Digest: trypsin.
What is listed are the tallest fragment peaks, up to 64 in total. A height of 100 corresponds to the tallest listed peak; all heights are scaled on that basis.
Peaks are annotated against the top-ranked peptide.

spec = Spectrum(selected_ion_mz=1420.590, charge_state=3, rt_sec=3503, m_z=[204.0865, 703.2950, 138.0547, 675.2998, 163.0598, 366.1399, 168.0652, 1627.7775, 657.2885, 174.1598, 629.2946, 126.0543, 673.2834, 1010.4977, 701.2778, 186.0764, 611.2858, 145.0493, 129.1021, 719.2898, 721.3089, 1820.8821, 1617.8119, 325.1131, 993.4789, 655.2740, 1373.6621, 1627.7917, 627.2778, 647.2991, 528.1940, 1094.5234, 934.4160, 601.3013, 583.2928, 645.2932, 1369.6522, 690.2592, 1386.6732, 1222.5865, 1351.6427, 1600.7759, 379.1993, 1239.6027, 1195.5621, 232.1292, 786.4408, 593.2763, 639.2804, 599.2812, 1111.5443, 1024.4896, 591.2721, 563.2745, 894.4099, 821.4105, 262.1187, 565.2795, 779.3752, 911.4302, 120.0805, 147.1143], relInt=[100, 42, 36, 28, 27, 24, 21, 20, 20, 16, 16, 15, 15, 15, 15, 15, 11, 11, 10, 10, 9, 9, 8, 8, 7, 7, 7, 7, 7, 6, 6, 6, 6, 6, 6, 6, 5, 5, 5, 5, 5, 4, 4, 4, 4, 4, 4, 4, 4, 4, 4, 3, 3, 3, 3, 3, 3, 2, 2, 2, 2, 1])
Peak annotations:
- y2 +NV, 232.13
- y3 +F, 379.20
- y7, 821.41
- b8, 911.43
- b9 +V, 1010.50
- b10 +T, 1111.54
- b11 +Q, 1239.60
- b12 +F, 1386.67
- y5-17, 591.27
- b7-18, 779.38
- b8-17, 894.41
- b9-17, 993.48
- b10-17, 1094.52
- b11-17, 1222.59
- b12-17, 1369.65
- ox HexNAc fragment, 138.05
- ox HexNAc-2H2O, 168.07
- ox HexNAc-H2O, 186.08
- ox HexNAc, 204.09
- ox HexHexNAc, 366.14
- ox Hex2HexNAc, 528.19
- Y0, 1617.81
- Y1, 1820.88
- internal FN, 262.12
- imm. F, 120.08
Peptide: AYTINSFNVTQFNV carrying about 2642 Da of N-glycan of unsettled composition [0.90]